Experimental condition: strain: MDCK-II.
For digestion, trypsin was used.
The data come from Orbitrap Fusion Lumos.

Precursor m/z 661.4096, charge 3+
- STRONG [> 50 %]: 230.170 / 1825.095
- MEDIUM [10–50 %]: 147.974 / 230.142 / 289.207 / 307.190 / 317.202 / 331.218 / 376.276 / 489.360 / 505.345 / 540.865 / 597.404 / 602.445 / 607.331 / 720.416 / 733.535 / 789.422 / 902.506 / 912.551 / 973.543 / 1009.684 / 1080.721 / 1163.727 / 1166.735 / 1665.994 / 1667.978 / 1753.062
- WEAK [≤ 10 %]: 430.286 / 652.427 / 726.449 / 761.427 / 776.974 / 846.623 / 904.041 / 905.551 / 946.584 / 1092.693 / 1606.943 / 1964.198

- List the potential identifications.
  [TMT6plex]-SLTEELAYLK[TMT6plex]K[TMT6plex] - very strong

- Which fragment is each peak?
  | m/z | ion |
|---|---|
| 230.170 | intact tag |
| 289.207 | a1 |
| 317.202 | b1 |
| 376.276 | y1 |
| 430.286 | b2 |
| 505.345 | y4++ |
| 540.865 | y5++ |
| 597.404 | y6++ |
| 726.449 | y8++ |
| 733.535 | y2 |
| 761.427 | a5 |
| 776.974 | y9++ |
| 789.422 | b5 |
| 846.623 | y3 |
| 902.506 | b6 |
| 973.543 | b7 |
| 1009.684 | y4 |
| 1080.721 | y5 |
| 1606.943 | b10 |